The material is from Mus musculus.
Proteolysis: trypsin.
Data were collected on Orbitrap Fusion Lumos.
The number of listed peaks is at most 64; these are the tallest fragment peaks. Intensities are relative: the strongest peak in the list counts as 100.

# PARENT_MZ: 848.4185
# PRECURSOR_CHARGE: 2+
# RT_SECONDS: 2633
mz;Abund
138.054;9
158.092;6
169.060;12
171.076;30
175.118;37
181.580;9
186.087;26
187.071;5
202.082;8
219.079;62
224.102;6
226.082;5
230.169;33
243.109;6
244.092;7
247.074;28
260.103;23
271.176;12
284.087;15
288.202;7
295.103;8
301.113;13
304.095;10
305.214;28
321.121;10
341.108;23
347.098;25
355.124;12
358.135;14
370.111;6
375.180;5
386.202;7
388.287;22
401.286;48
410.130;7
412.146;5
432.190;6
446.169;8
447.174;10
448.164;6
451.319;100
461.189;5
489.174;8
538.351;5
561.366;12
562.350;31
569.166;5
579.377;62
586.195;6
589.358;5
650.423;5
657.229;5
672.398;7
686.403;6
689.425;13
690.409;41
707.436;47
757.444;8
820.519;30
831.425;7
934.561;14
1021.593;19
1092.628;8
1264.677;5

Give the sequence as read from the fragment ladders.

In neutral form, the 2+ precursor at m/z 848.4185 has a mass of 1694.822 Da.

y-ion series, C-terminus onward, starting at 19.018 (water plus a proton):
y1 451.319: +432.301 = K(+304.21)
y2 579.377: +128.058 = Q
y3 707.436: +128.059 = Q
y4 820.519: +113.083 = L/I
y5 934.561: +114.042 = N
y6 1021.593: +87.032 = S
y7 1092.628: +71.035 = A
y9 1264.677: +172.049 = a gap that could be D + G
Delta (MH+ - last y): 431.15 = a gap, left open

b series, N-terminal residue first, counted from a proton (1.007):
b2 247.074: +246.067 = a gap that could be D + M
b3 304.095: +57.021 = G
b5 489.174: +185.079 = a gap that could be A + N, or G + Q

Joining the ladders at b 304.095 and y 1264.677: 128.07 = Q
Joining the ladders at b 489.174 and y 1264.677: 57.01 = G
Joining the ladders at b 489.174 and y 1092.628: 115.04 = D

These singly charged ions give only part of the sequence: [246.067 Da]GQGDASNLQQK[+304.2071]. Any L could be I.

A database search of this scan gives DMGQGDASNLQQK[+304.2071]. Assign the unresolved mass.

246.067 = DM (calculated 246.067)
The whole peptide comes to 1694.822 Da, against 1694.822 measured.

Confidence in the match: 99%
Peak assignments: 451.319 [y1], 219.079 [a2], 579.377 [y2], 707.436 [y3], 690.409 [y3-17], 562.350 [y2-17], 820.519 [y4], 247.074 [b2], 305.214 [tag ion], 186.087 [GQ internal], 1021.593 [y6], 934.561 [y5], 358.135 [GQGD internal], 301.113 [QGD internal], 689.425 [y3-18], 561.366 [y2-18], 304.095 [b3], 1092.628 [y7], 489.174 [b5], 202.082 [SN internal], 386.202 [ASNL internal], 244.092 [GDA internal], 158.092 [GQ-28 internal], 243.109 [GQG internal], 586.195 [b6-18], 187.071 [DA internal], 657.229 [b7-18], 1264.677 [y9]